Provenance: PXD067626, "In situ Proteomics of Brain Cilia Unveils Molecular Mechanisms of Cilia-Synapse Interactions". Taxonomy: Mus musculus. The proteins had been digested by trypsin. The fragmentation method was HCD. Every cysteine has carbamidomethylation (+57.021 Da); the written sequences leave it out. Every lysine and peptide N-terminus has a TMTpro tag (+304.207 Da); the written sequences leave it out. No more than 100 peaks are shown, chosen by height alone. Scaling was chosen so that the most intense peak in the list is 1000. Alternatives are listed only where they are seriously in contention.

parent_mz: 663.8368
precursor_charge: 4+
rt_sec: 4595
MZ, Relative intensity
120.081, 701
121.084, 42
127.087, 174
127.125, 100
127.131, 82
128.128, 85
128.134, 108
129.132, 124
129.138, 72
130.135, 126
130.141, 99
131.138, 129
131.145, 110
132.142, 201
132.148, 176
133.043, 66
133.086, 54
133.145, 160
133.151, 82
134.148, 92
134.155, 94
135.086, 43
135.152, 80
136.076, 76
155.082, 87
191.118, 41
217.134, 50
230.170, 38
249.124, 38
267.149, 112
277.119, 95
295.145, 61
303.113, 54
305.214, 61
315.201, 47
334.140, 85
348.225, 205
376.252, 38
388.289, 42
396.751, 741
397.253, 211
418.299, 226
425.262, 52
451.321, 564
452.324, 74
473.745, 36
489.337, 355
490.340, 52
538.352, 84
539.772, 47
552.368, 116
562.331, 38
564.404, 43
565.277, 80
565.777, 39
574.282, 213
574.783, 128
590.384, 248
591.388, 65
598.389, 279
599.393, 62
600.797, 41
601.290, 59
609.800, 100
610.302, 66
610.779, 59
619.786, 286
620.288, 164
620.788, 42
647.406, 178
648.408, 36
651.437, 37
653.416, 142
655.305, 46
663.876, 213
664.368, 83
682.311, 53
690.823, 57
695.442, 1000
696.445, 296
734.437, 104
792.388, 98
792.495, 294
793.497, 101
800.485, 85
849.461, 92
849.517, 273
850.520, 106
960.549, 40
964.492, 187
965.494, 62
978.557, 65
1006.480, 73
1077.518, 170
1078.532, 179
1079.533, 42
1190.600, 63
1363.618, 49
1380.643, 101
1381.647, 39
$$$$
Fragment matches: 120.081 imm(F), 121.084 imm(F) iso1, 127.087 internal GP-CO, 127.125 tag reporter, 127.131 tag reporter, 128.128 tag reporter, 128.134 tag reporter, 129.132 tag reporter, 129.138 tag reporter, 130.135 tag reporter, 130.141 tag reporter, 131.138 tag reporter, 131.145 tag reporter, 132.142 tag reporter, 132.148 tag reporter, 133.043 imm(C(cam)), 133.145 tag reporter, 133.151 tag reporter, 134.148 tag reporter, 134.155 tag reporter, 135.152 tag reporter, 155.082 internal GP, 249.124 internal FE-CO, 267.149 internal FF-CO, 277.119 internal FE, 295.145 internal FF, 303.113 internal CAA, 305.214 whole tag, 334.140 internal FEG, 348.225 y3(2+), 396.751 y4(2+), 397.253 y4(2+) iso1, 418.299 b1, 425.262 y5(2+), 451.321 y1, 452.324 y1 iso1, 489.337 b2, 490.340 b2 iso1, 590.384 b3, 591.388 b3 iso1, 598.389 y2, 599.393 y2 iso1, 647.406 b4, 648.408 b4 iso1, 695.442 y3, 696.445 y3 iso1, 734.437 b5, 792.495 y4, 793.497 y4 iso1, 849.461 b6, 849.517 y5, 850.520 y5 iso1, 960.549 y6-H2O, 964.492 b7, 965.494 b7 iso1, 978.557 y6, 1078.532 b8, 1079.533 b8 iso1, 1363.618 b11-NH3, 1380.643 b11, 1381.647 b11 iso1
Peptide candidates:
#1 LATGSDDNCAAFFEGPPFK: 99%
Mods: only the fixed ones
Elemental formula: C107[13C]14H180N24[15N]4O36S
Precursor mass error: -0.2 ppm
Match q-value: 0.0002
Organism: Mus musculus
Observed mass: 2651.318 Da